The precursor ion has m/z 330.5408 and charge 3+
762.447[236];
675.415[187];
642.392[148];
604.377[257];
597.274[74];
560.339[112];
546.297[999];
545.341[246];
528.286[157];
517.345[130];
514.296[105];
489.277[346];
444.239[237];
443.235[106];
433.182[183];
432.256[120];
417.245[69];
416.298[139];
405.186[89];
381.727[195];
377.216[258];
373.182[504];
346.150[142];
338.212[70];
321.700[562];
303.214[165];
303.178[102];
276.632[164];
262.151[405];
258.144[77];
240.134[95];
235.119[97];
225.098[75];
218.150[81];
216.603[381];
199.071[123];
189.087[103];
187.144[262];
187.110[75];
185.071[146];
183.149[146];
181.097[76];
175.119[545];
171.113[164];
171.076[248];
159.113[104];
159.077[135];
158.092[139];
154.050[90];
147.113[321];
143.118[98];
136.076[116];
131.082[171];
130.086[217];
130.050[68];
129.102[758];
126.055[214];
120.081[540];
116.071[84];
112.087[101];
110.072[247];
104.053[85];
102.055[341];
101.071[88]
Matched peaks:
y1: 175.119
y5: 604.377
y7: 762.447
y7++: 381.727
y6: 675.415
y2: 303.214
y1-NH3: 158.092
y3: 416.298
y4: 517.345
R-NH3 immonium: 112.087
y6++: 338.212
Possible sequences:
  KVSASTLKR, 99%
Mods: none
Calculated monoisotopic mass: 988.6029 Da
Intensity explained: 16%
Bond coverage: 7 of 8
Protein match: Zinc finger protein 638 (ZNF638, Q14966)
Organism: Homo sapiens
Observed mass: 988.601 Da

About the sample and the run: This sample is of Homo sapiens origin. Recorded for this sample: material: cell line; strain: PEO1. The digesting enzyme was trypsin. Ions fragmented via HCD.